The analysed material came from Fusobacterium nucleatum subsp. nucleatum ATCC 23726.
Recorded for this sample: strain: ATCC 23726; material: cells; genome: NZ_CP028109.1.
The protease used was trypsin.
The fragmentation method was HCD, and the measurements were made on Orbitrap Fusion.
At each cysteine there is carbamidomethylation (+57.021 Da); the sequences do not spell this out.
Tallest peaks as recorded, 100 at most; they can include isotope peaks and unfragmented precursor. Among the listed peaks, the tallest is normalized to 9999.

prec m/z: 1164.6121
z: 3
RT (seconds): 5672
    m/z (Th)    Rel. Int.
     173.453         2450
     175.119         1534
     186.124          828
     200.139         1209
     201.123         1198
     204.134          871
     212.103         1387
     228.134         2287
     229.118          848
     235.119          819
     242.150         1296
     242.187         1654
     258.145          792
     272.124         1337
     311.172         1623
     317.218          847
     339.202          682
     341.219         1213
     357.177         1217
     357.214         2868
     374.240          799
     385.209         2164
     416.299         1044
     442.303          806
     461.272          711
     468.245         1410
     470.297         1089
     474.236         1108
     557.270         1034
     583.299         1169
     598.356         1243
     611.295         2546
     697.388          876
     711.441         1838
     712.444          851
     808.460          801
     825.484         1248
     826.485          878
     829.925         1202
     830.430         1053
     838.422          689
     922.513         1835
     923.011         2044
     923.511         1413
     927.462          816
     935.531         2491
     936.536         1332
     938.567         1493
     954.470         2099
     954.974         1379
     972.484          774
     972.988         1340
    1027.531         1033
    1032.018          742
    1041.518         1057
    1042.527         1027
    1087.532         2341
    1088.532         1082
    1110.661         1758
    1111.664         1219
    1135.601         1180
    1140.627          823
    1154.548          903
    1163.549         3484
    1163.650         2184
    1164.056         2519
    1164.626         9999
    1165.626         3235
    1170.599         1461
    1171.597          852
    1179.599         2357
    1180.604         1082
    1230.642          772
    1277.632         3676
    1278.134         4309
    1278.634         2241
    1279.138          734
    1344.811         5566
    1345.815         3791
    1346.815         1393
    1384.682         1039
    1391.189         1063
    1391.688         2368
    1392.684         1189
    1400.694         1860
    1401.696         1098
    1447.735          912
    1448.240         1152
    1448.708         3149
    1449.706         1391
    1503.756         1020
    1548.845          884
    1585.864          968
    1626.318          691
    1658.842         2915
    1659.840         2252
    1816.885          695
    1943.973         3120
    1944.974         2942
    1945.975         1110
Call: IKDIQLNIPNVYHPSTPIGPDEDYNLEIRK
Conf.: very strong
Not ruled out: -
Formula: C157H247N41O49
Matched intensity: 45%
Bond coverage: 14 of 29
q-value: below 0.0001
Source protein: Serine--tRNA ligase (serS, Q8RH11)
Protein's organism: Fusobacterium nucleatum
Observed mass: 3490.814 Da
Stretches of unproven order: I1-K2, P9-H13, P14-T16, P17-I18, P20-D21, E22-D23, Y24-E27, I28-K30
Annotated peaks: 200.139 [y3-NH3 2+]; 242.187 [b2]; 311.172 [int(PNV)]; 339.202 [b3-H2O]; 341.219 [int(LNI)]; 357.177 [int(DIQ)]; 357.214 [b3]; 416.299 [y3]; 442.303 [a4]; 461.272 [b8-NH3 2+]; 470.297 [b4]; 474.236 [int(PNVY)]; 598.356 [b5]; 611.295 [int(PNVYH)]; 711.441 [b6]; 712.444 [b6 M+1]; 808.460 [b7-NH3]; 825.484 [b7]; 826.485 [b7 M+1]; 829.925 [y14 2+]; 830.430 [y14 2+ M+1]; 935.531 [y7]; 936.536 [y7 M+1]; 938.567 [b8]; 972.484 [y17 2+]; 972.988 [y17 2+ M+1]; 1032.018 [y18-H2O 2+]; 1179.599 [y9]; 1180.604 [y9 M+1]; 1277.632 [y22 2+]; 1278.134 [y22 2+ M+1]; 1278.634 [y22 2+ M+2]; 1279.138 [y22 2+ M+3]; 1391.189 [y24 2+]; 1391.688 [y11]; 1392.684 [y11 M+1]; 1447.735 [y25 2+]; 1448.240 [y25 2+ M+1]; 1448.708 [y12]; 1449.706 [y12 M+1]; 1548.845 [b13]; 1658.842 [y14]; 1659.840 [y14 M+1]; 1943.973 [y17]; 1944.974 [y17 M+1]; 1945.975 [y17 M+2]